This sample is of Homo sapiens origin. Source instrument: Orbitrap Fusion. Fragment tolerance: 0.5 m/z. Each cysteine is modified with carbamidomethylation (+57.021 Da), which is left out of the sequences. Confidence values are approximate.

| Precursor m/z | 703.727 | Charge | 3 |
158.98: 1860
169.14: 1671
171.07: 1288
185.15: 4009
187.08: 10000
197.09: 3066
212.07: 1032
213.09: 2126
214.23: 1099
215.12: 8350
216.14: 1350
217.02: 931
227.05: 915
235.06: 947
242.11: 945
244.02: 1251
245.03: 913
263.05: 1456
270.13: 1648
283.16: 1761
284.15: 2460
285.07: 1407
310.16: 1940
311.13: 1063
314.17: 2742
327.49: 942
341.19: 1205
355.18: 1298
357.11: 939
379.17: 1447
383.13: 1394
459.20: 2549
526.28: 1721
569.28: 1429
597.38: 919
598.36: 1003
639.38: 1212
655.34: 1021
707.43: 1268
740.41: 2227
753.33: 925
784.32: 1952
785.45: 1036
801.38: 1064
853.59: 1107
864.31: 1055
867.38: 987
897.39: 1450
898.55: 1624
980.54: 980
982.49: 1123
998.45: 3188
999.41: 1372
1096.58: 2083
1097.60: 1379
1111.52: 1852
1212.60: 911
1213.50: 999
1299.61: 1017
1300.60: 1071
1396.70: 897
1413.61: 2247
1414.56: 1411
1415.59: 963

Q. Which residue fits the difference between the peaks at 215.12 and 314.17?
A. Between the peaks lies a gap of 99.05, matching valine (V), for which the residue mass is 99.07.

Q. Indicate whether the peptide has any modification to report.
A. Yes. Modification entry: a heavy SILAC label on K19.

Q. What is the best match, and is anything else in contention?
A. TLVLGLVNSTLTIEEFHSK(+8.01)
Probability correct: 99%

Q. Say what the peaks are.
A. 242.11 = y2, 379.17 = y3, 526.28 = y4, 655.34 = y5, 784.32 = y6, 897.39 = y7, 998.45 = y8, 1299.61 = y11, 1413.61 = y12, 707.43 = y12++, 898.55 = y16++, 215.12 = b2, 314.17 = b3, 597.38 = b6, 197.09 = b2-H2O, 187.08 = a2, 980.54 = b10-H2O or y8-H2O, 1111.52 = y9 or b11, 1212.60 = y10 or b12, 785.45 = y6 13C, 999.41 = y8 13C, 1414.56 = y12 13C

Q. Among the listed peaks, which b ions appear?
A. b2, b3 and b6.

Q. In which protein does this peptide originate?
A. Protein CBFA2T3 (CBFA2T3, O75081), residues 201 to 219 (not unique: other genes encoding it, 1).